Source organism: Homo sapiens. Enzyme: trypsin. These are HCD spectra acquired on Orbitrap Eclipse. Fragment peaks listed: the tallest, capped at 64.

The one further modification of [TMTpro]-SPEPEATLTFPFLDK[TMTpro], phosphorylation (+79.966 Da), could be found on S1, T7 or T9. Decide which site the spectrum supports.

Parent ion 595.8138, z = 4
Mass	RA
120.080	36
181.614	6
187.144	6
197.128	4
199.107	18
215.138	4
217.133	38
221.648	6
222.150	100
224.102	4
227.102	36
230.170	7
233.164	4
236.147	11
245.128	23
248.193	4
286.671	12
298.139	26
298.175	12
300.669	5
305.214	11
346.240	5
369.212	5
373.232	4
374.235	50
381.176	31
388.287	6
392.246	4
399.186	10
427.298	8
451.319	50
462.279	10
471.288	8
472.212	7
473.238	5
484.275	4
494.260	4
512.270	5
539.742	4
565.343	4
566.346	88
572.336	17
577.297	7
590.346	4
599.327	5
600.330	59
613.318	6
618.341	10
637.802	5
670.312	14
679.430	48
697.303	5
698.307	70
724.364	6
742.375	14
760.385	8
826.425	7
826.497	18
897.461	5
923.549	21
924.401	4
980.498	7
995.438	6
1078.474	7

Modification at S1 explains b(1) at 472.212, b(3) at 698.307 and b(6) at 995.438; modification at T7 does not. The ions b(1) at 472.212, b(3) at 698.307 and b(6) at 995.438 fit S1 and not T9. The site is S1: [TMTpro]-S[Phospho]PEPEATLTFPFLDK[TMTpro].

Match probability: 99%
Identified fragments:
120.08 Imm-F
187.14 int(TL-CO)
197.13 int(TL-H2O)
199.11 int(PE-CO)
215.14 int(TL)
217.13 int(FP-CO)
227.10 int(PE)
245.13 int(FP)
298.14 int(PEA)
305.21 cleaved tag
399.19 int(PEAT)
451.32 y(1)
462.28 y(5)^2
471.29 b(2)-H3PO4
472.21 b(1)
473.24 int(PFLD)
512.27 int(PEATL)
566.35 y(2)
600.33 b(3)-H3PO4
613.32 int(PEATLT)
670.31 a(3)
679.43 y(3)
698.31 b(3)
826.43 b(5)-H3PO4
826.50 y(4)
897.46 b(6)-H3PO4
923.55 y(5)
924.40 b(5)
995.44 b(6)
1078.47 b(7)-H2O